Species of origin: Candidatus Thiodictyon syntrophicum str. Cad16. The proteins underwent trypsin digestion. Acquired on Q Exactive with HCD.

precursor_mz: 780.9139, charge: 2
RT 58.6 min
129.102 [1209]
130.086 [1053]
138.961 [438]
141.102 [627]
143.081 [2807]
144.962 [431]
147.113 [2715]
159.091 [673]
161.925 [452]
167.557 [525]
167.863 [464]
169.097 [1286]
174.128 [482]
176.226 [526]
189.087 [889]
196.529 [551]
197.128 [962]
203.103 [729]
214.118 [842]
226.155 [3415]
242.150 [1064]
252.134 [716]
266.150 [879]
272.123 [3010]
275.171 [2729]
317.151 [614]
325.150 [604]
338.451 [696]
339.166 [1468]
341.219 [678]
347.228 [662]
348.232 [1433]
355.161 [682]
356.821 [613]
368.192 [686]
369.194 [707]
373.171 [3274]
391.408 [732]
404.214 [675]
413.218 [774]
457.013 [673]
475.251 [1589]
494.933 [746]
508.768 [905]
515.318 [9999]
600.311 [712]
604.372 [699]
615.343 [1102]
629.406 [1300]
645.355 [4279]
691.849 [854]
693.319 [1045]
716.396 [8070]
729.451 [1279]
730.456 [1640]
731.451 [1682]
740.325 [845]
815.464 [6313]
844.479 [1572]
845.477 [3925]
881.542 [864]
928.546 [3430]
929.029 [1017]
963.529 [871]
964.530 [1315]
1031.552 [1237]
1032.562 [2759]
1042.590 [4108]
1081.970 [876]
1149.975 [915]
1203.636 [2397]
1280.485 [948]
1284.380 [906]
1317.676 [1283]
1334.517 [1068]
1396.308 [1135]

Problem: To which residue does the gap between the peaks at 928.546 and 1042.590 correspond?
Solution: A residue mass of 114.043, that of asparagine (N), matches the observed gap of 114.044.

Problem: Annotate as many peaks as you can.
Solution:
147.11,y1
275.17,y3
404.21,y4
475.25,y5
645.36,y7
716.40,y8
815.46,y9
928.55,y10
1042.59,y11
189.09,b2
129.10,y1-H2O
130.09,y1-NH3
272.12,b3-H2O
373.17,b4-H2O
242.15,internal AGL
341.22,internal LVAG

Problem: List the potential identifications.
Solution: STTTQNLVAGLAEAGK (prob. 0.99)

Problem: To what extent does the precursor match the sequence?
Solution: Taking 780.9150 as the calculated m/z, the error equals -1.4 ppm.